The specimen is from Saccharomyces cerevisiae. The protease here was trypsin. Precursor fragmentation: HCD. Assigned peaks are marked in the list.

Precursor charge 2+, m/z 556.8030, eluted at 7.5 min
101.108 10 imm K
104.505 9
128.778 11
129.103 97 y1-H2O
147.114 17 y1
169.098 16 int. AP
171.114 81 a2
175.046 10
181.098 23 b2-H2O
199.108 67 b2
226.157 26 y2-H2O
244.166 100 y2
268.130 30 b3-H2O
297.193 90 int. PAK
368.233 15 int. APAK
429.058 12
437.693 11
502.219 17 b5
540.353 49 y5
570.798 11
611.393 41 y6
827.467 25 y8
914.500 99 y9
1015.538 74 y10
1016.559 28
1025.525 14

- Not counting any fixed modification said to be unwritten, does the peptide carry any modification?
  None.

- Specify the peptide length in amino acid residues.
  A total of 11 residues.

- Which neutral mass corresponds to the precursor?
  Applying (m/z − 1.00728) × 2 yields 1111.591 Da.

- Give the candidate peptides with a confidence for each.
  {"PTSTDAPAKPK": "99%"}

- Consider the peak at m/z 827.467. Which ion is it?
  m/z 827.467 is due to y8, that is, the last 8 residues (TDAPAKPK), charge 1+.